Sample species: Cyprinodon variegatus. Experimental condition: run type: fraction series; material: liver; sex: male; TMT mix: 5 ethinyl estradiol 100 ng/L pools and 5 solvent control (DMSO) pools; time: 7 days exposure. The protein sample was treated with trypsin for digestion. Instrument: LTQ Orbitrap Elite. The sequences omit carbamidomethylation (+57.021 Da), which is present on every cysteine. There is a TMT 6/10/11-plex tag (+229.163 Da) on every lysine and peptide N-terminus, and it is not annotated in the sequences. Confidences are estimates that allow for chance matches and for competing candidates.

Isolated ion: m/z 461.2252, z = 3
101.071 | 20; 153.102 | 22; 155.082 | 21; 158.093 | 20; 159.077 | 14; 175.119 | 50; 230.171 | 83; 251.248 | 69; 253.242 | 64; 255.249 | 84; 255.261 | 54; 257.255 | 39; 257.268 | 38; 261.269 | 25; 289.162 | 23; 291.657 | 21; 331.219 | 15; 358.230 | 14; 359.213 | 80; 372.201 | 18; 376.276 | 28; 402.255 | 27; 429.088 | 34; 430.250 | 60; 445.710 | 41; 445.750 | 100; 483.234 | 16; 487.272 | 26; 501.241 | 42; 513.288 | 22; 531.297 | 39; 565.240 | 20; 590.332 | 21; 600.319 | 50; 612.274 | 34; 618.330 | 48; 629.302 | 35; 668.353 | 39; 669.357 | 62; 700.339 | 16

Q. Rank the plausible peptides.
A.
1. EATSAQEM(+15.99)NR	99%

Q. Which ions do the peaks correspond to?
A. {"y1 +R": 175.119, "y2 +N": 289.162, "y4 +EM(+15.99)": 565.240, "b1 +E": 359.213, "b2 +A": 430.250, "b3 +T": 531.297, "b4 +S": 618.330, "y1-NH3": 158.093, "y3-CH4SO": 372.201, "y4-CH4SO": 501.241, "y5-CH4SO": 629.302, "y6-CH4SO": 700.339, "b3-H2O": 513.288, "b4-H2O": 600.319, "a1": 331.219, "a2": 402.255, "a4": 590.332, "Q immonium": 101.071, "tag ion": 230.171}

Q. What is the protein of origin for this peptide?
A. Betaine--homocysteine S-methyltransferase 1-like (A0A3Q2CUE2), residues 380 to 389; number of other genes with the same peptide: 2.

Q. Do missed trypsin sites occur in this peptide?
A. Zero.